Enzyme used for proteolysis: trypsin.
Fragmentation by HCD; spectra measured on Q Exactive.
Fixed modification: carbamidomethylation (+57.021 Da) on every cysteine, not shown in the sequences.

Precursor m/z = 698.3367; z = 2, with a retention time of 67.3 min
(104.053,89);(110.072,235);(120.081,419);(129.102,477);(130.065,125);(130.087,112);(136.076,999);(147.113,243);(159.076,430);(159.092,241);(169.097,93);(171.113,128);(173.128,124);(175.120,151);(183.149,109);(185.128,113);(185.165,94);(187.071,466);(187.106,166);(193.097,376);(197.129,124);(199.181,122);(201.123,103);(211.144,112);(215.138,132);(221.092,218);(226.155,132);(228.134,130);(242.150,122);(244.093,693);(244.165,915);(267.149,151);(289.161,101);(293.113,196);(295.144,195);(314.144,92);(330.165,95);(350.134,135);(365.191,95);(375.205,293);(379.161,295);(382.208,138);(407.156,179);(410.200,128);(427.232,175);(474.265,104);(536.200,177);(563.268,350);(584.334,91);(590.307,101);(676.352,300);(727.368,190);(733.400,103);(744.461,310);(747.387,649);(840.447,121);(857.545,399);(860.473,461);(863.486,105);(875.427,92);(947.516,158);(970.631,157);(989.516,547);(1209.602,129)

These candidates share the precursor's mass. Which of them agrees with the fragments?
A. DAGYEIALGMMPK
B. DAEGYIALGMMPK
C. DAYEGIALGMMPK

Final answer: A, DAGYEIALGMMPK. b and y ions matched: 13 for A, 10 for B and 11 for C.

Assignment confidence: 99%
Ions assigned:
104.053	Imm-M
129.102	y1-H2O
130.087	y1-NH3
136.076	Imm-Y
147.113	y1
159.076	a2
185.128	internal IA
187.071	b2
193.097	internal GY-CO
221.092	internal GY
226.155	y2-H2O
244.093	b3
244.165	y2
293.113	internal YE
330.165	y6-NH3++
350.134	internal GYE
375.205	y3
379.161	a4
407.156	b4
536.200	b5
563.268	y5
676.352	y6
747.387	y7
860.473	y8
989.516	y9
1209.602	y11
Probable co-eluting peptide: LGANAILGVSLAVAK, charge 2, m/z 698.93; its peaks: b2 171.113, b3 242.150, b5 427.232, y8 744.461, y9 857.545, y10 970.631